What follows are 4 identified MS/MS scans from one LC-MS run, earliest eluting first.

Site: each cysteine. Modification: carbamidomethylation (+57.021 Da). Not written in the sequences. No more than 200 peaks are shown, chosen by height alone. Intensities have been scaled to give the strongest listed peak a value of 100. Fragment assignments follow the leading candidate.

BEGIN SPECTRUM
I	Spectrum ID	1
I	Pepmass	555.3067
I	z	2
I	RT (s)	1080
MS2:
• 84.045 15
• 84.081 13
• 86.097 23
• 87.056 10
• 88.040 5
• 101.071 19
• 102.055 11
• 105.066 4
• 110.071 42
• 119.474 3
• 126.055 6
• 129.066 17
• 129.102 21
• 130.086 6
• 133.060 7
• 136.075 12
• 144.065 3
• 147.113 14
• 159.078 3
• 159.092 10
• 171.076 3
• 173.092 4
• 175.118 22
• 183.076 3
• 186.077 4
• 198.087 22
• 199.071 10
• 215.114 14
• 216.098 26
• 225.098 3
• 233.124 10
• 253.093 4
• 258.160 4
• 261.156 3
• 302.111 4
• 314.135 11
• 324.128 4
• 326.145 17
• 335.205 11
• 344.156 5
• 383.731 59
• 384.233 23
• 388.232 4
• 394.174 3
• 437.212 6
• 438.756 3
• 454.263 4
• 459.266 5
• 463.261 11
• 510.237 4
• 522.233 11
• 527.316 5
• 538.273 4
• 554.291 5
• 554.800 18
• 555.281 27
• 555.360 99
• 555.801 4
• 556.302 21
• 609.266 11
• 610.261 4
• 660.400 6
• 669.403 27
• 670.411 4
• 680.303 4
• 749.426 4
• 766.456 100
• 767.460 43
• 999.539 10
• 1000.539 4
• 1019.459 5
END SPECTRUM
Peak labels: 84.045 -> Q-NH3 immonium, 86.097 -> L/I immonium, 87.056 -> N immonium, 101.071 -> a_2, 129.066 -> b_2, 175.118 -> y_1, 198.087 -> b_3-H2O, 216.098 -> b_3, 326.145 -> b_4-H2O, 335.205 -> y_6++, 344.156 -> b_4, 383.731 -> y_7++, 384.233 -> y_7++ iso1, 388.232 -> y_3, 459.266 -> y_4, 669.403 -> y_6, 670.411 -> y_6 iso1, 749.426 -> y_7-NH3, 766.456 -> y_7, 767.460 -> y_7 iso1
Peptide call: AGSQPPLAVNR
Estimated probability: 0.99
Theoretical neutral mass: 1108.5989 Da
Cleavages seen: 7 of 10

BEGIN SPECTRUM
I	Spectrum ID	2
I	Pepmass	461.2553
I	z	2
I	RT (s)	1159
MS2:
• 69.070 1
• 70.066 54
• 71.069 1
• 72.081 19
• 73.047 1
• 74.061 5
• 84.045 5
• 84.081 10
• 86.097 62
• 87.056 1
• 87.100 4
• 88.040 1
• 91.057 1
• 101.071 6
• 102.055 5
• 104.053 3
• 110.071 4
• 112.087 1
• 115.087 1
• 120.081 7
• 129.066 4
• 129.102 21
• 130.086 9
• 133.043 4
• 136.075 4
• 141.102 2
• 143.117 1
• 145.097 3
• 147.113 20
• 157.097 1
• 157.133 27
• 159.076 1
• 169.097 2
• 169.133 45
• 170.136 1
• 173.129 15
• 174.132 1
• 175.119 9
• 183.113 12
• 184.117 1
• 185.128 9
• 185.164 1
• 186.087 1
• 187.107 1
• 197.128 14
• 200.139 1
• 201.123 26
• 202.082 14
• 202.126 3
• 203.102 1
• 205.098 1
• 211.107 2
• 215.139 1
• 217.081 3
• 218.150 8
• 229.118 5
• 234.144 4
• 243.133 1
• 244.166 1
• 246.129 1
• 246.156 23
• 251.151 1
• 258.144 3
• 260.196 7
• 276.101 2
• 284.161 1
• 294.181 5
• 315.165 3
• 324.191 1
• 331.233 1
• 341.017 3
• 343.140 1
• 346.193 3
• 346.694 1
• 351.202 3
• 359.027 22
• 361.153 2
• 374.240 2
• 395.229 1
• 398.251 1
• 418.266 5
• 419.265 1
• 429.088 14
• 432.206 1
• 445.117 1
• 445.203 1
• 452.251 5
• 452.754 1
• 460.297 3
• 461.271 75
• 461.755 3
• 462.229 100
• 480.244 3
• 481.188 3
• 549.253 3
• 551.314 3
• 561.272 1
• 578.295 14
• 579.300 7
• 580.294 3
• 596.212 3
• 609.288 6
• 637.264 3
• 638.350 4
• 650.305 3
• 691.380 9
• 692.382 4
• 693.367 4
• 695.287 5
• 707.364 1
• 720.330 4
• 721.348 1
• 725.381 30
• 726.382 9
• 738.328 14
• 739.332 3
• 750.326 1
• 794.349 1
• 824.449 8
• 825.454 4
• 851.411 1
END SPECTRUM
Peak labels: 70.066 -> P immonium, 71.069 -> P immonium iso1, 72.081 -> V immonium, 74.061 -> T immonium, 84.081 -> K-NH3 immonium, 120.081 -> F immonium, 129.102 -> y_1-H2O, 130.086 -> y_1-NH3, 147.113 -> y_1, 169.133 -> a_2, 170.136 -> a_2 iso1, 197.128 -> b_2, 258.144 -> int(VGT), 284.161 -> b_3, 294.181 -> y_2, 395.229 -> y_3, 452.251 -> y_4, 551.314 -> y_5, 638.350 -> y_6, 725.381 -> y_7, 726.382 -> y_7 iso1, 824.449 -> y_8, 825.454 -> y_8 iso1
Peptide call: PVSSVGTFK
Estimated probability: 0.99
Theoretical neutral mass: 920.4967 Da
Cleavages seen: 8 of 8

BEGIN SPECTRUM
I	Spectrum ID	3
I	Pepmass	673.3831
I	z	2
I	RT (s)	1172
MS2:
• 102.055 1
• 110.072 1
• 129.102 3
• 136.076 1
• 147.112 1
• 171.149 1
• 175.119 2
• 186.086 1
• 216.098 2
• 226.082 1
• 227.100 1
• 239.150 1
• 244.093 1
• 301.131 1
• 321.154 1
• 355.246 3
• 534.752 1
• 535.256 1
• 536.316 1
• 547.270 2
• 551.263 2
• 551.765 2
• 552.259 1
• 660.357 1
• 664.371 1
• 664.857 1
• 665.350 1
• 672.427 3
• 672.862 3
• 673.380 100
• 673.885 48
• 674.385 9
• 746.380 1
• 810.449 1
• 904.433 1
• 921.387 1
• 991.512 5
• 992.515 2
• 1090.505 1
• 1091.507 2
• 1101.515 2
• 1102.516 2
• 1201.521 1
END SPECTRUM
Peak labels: 102.055 -> E immonium, 136.076 -> Y immonium, 171.149 -> a_2, 175.119 -> y_1, 321.154 -> y_2-NH3, 355.246 -> b_3, 536.316 -> y_4, 664.371 -> parent-H2O++, 664.857 -> parent-NH3++, 665.350 -> y_5, 673.380 -> parent++, 673.885 -> parent++ iso1, 674.385 -> parent++ iso2, 810.449 -> b_8, 991.512 -> y_9, 992.515 -> y_9 iso1
Peptide call: VVRPGTAEVVYR
Estimated probability: 0.90
Theoretical neutral mass: 1344.7514 Da
Cleavages seen: 4 of 11

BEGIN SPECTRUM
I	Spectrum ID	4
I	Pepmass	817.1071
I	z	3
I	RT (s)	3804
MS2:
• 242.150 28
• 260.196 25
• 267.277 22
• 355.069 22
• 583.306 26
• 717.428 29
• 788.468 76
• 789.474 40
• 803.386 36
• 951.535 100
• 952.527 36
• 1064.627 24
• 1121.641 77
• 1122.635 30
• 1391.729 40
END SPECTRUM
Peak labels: 260.196 -> y_2, 583.306 -> int(PVVTEG), 717.428 -> y_6, 788.468 -> y_7, 789.474 -> y_7 iso1, 803.386 -> b_8, 951.535 -> y_8, 1064.627 -> y_9, 1121.641 -> y_10, 1122.635 -> y_10 iso1
Peptide call: SVSQSSQVPVVTEGLYAACLLLK
Estimated probability: 0.90
Theoretical neutral mass: 2448.2934 Da
Cleavages seen: 7 of 22

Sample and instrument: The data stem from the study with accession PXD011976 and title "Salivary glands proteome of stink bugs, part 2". Sample origin: Nezara viridula. Experimental condition: material: salivary glands; sex and stage: mature female; extract: soluble protein extract, trypsin digest. Proteolytic enzyme: trypsin. For these measurements the instrument was Q Exactive Plus.